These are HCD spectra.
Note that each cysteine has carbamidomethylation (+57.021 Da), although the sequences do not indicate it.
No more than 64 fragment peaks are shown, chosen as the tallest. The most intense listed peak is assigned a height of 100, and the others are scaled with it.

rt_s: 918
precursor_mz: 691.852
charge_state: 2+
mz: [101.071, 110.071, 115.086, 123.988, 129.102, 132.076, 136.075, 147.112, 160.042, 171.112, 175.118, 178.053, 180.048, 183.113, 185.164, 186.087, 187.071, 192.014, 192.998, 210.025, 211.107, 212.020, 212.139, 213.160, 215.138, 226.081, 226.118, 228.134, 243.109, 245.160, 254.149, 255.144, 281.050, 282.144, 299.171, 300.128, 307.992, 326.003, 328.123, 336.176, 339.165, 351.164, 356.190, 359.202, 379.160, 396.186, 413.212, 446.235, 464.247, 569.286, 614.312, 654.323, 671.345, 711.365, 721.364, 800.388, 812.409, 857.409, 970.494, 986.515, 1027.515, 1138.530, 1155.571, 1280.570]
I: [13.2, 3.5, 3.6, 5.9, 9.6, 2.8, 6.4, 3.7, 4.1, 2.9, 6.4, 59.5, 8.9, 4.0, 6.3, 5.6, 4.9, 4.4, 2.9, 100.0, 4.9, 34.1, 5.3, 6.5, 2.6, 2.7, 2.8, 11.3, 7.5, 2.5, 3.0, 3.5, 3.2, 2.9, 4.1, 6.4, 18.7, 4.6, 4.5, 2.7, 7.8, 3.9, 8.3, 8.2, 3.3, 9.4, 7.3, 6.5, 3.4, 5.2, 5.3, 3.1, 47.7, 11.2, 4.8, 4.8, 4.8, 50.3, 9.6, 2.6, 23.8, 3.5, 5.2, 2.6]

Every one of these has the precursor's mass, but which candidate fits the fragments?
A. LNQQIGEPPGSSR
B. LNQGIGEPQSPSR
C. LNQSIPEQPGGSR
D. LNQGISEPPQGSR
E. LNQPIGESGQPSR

Best fit: B
b and y ions matched: 5 for A, 13 for B, 5 for C, 8 for D and 6 for E.

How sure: high
Marked peaks:
- Imm-Q, 101.071
- y1, 175.118
- b2-NH3, 211.107
- b2, 228.134
- internal-QGI, 299.171
- internal-NQG, 300.128
- y6(2+), 336.176
- b3-NH3, 339.165
- b3, 356.190
- y3, 359.202
- b4-NH3, 396.186
- b4, 413.212
- y4, 446.235
- y11-H2O(2+), 569.286
- y6-NH3, 654.323
- y6, 671.345
- y7, 800.388
- y8, 857.409
- y9, 970.494
- y10, 1027.515
- y11, 1155.571